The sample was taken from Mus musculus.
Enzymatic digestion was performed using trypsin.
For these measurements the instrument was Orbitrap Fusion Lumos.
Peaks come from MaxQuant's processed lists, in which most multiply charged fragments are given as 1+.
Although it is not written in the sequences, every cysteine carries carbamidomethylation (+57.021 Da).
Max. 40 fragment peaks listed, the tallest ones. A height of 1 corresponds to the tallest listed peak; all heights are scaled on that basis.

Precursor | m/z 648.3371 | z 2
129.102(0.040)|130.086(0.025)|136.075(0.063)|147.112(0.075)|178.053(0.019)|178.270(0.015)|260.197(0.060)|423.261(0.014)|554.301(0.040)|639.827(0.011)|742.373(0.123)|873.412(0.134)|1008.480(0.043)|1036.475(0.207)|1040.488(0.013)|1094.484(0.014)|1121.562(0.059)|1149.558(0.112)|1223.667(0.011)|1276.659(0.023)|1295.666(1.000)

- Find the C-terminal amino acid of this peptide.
  Lysine (K).

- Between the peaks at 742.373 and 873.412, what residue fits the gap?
  The residue matching the gap of 131.039 is methionine (M), residue mass 131.040.

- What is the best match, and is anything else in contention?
  * VRELEDMYLK | 0.99

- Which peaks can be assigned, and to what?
  1295.666 is parent; 1036.475 is b8; 873.412 is b7; 742.373 is b6; 1149.558 is b9; 147.112 is y1; 136.075 is imm. Y; 260.197 is y2; 1121.562 is a9; 1008.480 is a8; 554.301 is y4; 129.102 is y1-H2O; 130.086 is y1-NH3; 423.261 is y3; 1040.488 is y8; 639.827 is parent-NH3^2+

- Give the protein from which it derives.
  Switch-associated protein 70 (Swap70, Q6A028), residues 419 to 428.

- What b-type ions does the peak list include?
  b6, b7, b8 and b9.